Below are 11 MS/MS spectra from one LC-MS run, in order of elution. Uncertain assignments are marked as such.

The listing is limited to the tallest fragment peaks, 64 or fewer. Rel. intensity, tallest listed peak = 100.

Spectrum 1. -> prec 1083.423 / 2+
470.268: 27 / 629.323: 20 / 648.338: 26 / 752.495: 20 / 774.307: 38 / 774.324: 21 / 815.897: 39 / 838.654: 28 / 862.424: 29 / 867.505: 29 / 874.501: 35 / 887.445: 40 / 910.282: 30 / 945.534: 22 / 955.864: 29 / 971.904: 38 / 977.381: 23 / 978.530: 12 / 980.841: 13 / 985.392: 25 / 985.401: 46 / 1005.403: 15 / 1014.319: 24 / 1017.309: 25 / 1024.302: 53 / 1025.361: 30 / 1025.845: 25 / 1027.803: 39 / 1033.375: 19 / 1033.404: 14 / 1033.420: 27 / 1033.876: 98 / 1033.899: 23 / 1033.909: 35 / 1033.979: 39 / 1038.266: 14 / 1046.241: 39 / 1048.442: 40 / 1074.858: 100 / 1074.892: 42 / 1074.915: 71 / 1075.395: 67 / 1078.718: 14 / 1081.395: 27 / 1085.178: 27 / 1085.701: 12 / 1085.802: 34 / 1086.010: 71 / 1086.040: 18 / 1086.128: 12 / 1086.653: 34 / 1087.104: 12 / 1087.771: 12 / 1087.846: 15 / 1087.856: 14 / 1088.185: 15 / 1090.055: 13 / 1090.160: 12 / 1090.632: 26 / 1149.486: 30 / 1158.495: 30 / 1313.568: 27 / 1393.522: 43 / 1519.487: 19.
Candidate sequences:
  KEEEEEEEEY[Phospho]DEGSNLK, 30%
  KEEEEEEEEYDEGS[Phospho]NLK, 30%
  another sequence or form, 40%
The site of the modification is ambiguous.
Ion assignments under the best match:
y8	1005.403
b6	774.307
b11	1519.487
y6-H2O	629.323
precursor-NH3 2+	1074.915

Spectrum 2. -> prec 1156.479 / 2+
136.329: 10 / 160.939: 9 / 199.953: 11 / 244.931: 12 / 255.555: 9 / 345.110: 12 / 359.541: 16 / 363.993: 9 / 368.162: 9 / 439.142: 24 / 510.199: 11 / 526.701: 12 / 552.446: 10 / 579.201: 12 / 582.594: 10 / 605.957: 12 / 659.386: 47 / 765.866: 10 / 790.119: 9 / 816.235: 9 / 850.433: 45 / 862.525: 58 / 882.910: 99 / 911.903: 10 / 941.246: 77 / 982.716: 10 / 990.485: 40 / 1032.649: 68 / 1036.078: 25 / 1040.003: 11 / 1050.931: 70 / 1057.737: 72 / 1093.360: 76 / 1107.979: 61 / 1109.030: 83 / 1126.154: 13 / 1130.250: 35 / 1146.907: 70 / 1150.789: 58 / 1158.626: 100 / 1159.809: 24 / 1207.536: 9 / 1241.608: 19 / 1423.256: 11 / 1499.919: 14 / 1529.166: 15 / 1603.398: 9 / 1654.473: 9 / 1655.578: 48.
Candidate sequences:
  RDS[Phospho]S[Phospho]ESQLASTESDKPTTGR, 10%
  RDS[Phospho]SES[Phospho]QLASTESDKPTTGR, 10%
  RDSS[Phospho]ES[Phospho]QLASTESDKPTTGR, 10%
  RDSS[Phospho]ESQLAST[Phospho]ESDKPTTGR, 5%
  another sequence or form, 65%
The site of the modification is ambiguous.
Ion assignments under the best match:
y6	659.386
y9	990.485
b3	439.142

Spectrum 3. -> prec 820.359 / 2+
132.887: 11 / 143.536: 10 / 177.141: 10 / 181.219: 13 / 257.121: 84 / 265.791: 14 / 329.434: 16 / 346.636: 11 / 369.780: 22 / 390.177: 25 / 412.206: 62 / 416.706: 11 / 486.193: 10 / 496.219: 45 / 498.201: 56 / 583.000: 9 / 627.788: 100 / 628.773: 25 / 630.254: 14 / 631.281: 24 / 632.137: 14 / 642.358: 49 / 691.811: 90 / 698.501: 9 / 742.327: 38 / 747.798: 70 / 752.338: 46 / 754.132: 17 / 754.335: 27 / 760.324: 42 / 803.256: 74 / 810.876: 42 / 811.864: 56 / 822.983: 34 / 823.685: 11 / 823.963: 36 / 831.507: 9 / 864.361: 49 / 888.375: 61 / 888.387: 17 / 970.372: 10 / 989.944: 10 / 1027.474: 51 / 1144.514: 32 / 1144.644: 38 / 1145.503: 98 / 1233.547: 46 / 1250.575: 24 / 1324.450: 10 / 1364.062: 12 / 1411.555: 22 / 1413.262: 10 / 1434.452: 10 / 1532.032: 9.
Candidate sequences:
  [Gln->pyro-Glu]-QQQQQQQEQLY[Phospho]K, 90%
From protein: Protein PRRC2B (PRRC2B, Q5JSZ5)
Ion assignments:
y4	631.281
y5	760.324
y6	888.387
y8	1144.514
b4	496.219
b6	752.338
b10	1250.575
y3-NH3	486.193
y5-H2O	742.327
y9-H2O 2+	627.788
y10-H2O 2+	691.811
b10-NH3	1233.547

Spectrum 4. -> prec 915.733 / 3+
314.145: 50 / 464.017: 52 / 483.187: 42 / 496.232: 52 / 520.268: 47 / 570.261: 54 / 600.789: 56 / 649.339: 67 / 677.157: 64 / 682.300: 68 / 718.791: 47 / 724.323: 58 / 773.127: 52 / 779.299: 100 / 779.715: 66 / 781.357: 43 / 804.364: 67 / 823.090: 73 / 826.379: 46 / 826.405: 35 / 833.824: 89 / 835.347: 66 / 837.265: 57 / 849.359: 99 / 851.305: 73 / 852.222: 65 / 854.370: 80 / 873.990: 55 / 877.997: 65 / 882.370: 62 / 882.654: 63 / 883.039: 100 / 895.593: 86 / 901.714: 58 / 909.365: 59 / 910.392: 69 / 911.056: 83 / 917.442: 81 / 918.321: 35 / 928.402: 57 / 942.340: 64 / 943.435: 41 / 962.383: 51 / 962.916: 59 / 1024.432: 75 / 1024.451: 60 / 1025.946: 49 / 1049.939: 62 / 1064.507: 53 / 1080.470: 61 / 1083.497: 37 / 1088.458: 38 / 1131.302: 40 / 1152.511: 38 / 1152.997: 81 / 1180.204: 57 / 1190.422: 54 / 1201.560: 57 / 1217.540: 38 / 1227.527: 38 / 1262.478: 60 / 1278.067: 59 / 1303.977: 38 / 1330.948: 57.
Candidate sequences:
  GQQQQQQQQGAVGHGY[Phospho]YMAGGTSQK, 55%
  GQQQQQQQQGAVGHGYY[Phospho]MAGGTSQK, 35%
The site of the modification is ambiguous.
From protein: Angiomotin-like protein 1 (AMOTL1, Q8IY63)
Ion assignments under the best match:
y5	520.268
y13 2+	718.791
y19 2+	1024.432
y20 2+	1088.458
y21 2+	1152.511
b3	314.145
b5	570.261
b7	826.379
b9-H2O	1064.507

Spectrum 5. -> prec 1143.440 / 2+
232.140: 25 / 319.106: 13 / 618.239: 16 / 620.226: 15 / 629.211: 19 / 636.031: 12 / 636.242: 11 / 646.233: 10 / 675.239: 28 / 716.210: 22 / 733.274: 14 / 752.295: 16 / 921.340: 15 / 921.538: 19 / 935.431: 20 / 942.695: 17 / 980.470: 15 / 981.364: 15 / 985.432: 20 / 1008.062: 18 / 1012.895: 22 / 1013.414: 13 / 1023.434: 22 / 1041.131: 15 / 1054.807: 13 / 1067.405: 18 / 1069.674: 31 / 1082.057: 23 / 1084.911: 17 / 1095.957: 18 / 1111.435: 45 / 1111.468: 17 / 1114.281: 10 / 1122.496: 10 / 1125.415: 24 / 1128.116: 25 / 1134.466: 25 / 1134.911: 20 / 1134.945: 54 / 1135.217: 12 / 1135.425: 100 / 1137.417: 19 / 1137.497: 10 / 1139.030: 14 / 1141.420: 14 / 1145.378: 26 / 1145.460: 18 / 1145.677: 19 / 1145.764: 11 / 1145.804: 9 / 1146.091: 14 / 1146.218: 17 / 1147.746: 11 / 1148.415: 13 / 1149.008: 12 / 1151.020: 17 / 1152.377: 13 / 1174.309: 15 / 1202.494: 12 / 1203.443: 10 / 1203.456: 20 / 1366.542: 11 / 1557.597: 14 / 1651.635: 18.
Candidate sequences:
  NM[Oxidation]GGPYGGGNYGPGGSGGSGGY[Phospho]GGR, 50%
  NM[Oxidation]GGPYGGGNY[Phospho]GPGGSGGSGGYGGR, 30%
  NM[Oxidation]GGPY[Phospho]GGGNYGPGGSGGSGGYGGR, 5%
  another sequence or form, 15%
The site of the modification is ambiguous.
From protein: Heterogeneous nuclear ribonucleoproteins A2/B1 (HNRNPA2B1, P22626)
Ion assignments under the best match:
y2	232.140
y6	646.233
y23 2+	1012.895
b3	319.106
b6	636.242
y6-NH3	629.211
b6-H2O	618.239
precursor-CH4SO 2+	1111.435
precursor-NH3 2+	1134.911

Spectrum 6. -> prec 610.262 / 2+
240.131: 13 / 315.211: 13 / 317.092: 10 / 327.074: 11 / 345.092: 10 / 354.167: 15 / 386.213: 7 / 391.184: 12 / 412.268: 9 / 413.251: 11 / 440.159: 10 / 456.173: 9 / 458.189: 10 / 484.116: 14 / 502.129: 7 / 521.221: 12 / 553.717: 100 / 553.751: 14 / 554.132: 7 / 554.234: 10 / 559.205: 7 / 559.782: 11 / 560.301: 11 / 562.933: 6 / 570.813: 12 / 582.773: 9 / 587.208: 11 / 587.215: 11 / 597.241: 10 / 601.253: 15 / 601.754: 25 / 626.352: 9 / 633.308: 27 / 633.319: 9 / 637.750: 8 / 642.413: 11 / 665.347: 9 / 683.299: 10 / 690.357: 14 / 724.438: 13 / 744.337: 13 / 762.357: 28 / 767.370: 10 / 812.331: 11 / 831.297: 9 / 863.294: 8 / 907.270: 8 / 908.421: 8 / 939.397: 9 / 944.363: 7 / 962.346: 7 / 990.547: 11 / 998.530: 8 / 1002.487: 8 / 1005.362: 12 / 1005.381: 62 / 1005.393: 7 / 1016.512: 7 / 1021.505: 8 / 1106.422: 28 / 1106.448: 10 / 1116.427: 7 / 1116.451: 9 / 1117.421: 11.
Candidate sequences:
  LTY[Phospho]EIEDEK, 99%
From protein: Desmoplakin (DSP, P15924)
Ion assignments:
y3	391.184
y5	633.308
y6	762.357
y7	1005.381
y8	1106.422
y8 2+	553.717
b4	587.215
b7	944.363
y6-H2O	744.337
b3-H2O	440.159
precursor-H2O 2+	601.253
precursor-NH3 2+	601.754
internal-TY[Phospho]EI	587.208

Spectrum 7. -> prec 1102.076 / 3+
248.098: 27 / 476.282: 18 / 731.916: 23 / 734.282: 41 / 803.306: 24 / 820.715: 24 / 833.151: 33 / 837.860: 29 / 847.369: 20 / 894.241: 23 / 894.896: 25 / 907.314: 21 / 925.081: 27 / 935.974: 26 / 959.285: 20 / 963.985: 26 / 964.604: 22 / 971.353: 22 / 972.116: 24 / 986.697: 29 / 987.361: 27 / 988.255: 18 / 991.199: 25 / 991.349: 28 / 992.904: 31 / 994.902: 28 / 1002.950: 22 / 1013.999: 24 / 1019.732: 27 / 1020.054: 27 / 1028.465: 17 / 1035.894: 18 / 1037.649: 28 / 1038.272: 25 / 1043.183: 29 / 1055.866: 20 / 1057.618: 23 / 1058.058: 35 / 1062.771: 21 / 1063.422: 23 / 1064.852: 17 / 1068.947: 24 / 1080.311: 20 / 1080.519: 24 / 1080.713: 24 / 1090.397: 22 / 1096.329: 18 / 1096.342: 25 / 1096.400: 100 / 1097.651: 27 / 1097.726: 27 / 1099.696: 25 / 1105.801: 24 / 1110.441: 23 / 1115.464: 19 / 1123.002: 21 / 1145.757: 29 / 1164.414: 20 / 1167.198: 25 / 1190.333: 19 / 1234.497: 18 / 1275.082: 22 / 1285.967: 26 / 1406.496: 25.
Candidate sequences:
  S[Phospho]RDEDNDEDEERLEEEEQNEEEEVDN, 60%
  another sequence or form, 40%
Ion assignments:
y6	734.282
b15 2+	971.353
b18 2+	1164.414
b20 2+	1285.967
b22-NH3 2+	1406.496
precursor-NH3 3+	1096.400

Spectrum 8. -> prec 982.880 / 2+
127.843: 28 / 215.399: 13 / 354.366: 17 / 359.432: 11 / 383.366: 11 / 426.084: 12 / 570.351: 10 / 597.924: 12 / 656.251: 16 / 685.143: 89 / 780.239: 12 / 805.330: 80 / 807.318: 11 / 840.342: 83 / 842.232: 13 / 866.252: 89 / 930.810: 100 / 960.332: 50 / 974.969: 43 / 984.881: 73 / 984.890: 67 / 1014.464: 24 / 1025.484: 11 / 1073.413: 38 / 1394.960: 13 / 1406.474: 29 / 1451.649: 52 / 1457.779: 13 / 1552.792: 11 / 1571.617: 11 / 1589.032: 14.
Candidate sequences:
  DY[Phospho]EETELISTTANY[Phospho]R, 30%
  DYEET[Phospho]ELISTTANY[Phospho]R, 10%
  DYEETELIS[Phospho]TTANY[Phospho]R, 5%
  another sequence or form, 55%
The site of the modification is ambiguous.
Ion assignments under the best match:
y6	805.330
b7	960.332
b8	1073.413

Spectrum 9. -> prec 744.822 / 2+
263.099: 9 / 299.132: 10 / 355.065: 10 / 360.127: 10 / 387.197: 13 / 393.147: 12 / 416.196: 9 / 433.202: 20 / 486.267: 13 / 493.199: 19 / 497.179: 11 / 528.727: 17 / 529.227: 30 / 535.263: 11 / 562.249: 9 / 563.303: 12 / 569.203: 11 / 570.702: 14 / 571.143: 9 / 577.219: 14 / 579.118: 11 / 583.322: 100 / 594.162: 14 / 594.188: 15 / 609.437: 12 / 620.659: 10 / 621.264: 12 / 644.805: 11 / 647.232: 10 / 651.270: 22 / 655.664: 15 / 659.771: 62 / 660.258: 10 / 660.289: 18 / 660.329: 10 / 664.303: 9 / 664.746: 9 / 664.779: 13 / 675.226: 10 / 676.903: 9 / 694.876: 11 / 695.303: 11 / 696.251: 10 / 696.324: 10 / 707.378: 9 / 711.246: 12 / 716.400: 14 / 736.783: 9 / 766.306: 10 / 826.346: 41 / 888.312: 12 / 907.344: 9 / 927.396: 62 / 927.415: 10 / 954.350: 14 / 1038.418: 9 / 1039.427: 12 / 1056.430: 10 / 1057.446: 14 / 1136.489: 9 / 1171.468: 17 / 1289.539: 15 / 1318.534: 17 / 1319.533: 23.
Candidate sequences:
  AVFDETY[Phospho]PDPVR, 99%
From protein: Alanine--tRNA ligase, cytoplasmic (AARS1, P49588)
Ion assignments:
y4	486.267
y5	583.322
y6	826.346
y7	927.396
y8	1056.430
y8 2+	528.727
y9	1171.468
y10	1318.534
y10 2+	659.771
b5	562.249
y8-H2O	1038.418
b7-H2O	888.312
y10 isotope	1319.533

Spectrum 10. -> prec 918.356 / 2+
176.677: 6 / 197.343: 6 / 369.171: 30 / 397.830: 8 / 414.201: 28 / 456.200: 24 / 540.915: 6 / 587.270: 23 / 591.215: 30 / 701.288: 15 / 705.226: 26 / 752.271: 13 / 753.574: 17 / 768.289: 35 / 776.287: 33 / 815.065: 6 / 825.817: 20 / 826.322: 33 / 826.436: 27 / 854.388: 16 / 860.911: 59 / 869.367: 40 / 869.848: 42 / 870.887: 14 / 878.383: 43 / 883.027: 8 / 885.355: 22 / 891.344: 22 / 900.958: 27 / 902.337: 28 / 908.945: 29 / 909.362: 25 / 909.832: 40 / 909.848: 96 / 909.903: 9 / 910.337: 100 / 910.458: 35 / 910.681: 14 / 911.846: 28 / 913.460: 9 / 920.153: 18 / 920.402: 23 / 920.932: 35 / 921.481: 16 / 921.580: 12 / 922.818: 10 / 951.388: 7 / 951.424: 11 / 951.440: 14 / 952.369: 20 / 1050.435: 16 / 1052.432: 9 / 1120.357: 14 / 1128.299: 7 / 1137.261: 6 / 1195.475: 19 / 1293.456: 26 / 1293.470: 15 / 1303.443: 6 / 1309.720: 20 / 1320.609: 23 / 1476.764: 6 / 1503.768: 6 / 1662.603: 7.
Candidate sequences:
  NAVEEY[Phospho]VY[Phospho]DFRDR, 98%
From protein: Heat shock 70 kDa protein 4L (HSPA4L, O95757)
Ion assignments:
y6	951.388
y7	1050.435
y8	1293.470
y10 2+	776.287
y11 2+	825.817
b4	414.201
b7	885.355
precursor-H3PO4 2+	869.367
precursor-H2O 2+	909.362
precursor-NH3 2+	909.848
y11 2+ isotope	826.322

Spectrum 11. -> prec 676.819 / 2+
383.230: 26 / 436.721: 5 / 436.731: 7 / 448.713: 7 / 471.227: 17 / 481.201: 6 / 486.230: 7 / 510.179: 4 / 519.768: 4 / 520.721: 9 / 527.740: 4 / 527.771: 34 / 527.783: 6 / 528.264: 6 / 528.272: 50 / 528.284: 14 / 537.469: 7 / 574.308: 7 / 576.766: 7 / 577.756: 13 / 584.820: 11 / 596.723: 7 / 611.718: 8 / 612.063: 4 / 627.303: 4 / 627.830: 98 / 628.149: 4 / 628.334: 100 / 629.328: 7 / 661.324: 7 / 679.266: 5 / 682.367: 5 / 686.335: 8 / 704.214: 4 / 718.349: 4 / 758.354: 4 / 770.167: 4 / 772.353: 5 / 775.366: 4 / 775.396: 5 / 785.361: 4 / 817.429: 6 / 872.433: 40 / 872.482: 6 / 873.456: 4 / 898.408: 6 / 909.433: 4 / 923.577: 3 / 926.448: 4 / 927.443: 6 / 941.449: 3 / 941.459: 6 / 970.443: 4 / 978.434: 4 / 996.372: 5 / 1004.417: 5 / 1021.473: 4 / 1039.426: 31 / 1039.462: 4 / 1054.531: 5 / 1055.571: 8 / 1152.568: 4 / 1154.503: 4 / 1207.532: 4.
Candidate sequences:
  SILS[Phospho]PGGSC[Carbamidomethyl]GPIK, 99%
From protein: General transcription factor II-I (GTF2I, P78347)
Ion assignments:
y5	574.308
y6	661.324
y7	718.349
y8	775.366
y9	872.433
y9 2+	436.721
y10	1039.426
y11 2+	576.766
b4	481.201
b10	996.372
y8-NH3	758.354
y10-H3PO4	941.449
y10-H3PO4 2+	471.227
y11-H3PO4	1054.531
y11-H3PO4 2+	527.771
b4-H3PO4	383.230
b10-H3PO4	898.408
precursor-H3PO4 2+	627.830
precursor-H3PO4 2+ isotope	628.334

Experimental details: Organism(s): Homo sapiens. Sample details: strain: HEK293T; material: cell lysate; extract: TiO2 phosphopeptide enrichment. The peptides result from digestion with trypsin.